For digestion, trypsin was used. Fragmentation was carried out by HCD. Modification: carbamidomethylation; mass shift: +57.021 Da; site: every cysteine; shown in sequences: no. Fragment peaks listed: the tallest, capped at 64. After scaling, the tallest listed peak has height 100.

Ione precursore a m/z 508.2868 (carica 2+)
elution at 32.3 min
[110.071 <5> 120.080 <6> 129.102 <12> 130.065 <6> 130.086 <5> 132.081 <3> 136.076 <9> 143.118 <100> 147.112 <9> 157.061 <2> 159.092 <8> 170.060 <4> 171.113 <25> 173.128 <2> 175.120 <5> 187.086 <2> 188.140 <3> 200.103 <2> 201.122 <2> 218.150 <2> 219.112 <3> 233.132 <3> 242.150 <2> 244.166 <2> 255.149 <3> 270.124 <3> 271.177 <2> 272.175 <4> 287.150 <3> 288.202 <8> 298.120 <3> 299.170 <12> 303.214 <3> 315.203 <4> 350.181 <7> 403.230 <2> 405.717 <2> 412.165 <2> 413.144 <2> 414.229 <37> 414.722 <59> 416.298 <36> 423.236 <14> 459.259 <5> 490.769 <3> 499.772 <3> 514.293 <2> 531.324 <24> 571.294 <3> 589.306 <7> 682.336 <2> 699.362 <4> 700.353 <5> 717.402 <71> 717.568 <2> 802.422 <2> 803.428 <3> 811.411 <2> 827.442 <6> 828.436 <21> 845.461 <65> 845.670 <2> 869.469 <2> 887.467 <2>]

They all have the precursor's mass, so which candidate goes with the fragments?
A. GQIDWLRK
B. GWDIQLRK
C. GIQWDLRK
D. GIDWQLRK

C
b and y ion matches: 6 for A, 4 for B, 10 for C and 7 for D.

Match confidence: 99%
Fragment annotation: 129.102 (y1-H2O), 130.086 (y1-NH3), 143.118 (a2), 147.112 (y1), 159.092 (Imm-W), 171.113 (b2), 242.150 (int IQ), 271.177 (a3), 299.170 (b3), 303.214 (y2), 414.229 (y6-H2O++), 414.722 (y6-NH3++), 416.298 (y3), 423.236 (y6++), 499.772 (p-NH3++), 514.293 (y4-NH3), 531.324 (y4), 571.294 (int WDLR), 717.402 (y5), 828.436 (y6-NH3), 845.461 (y6), 869.469 (b7)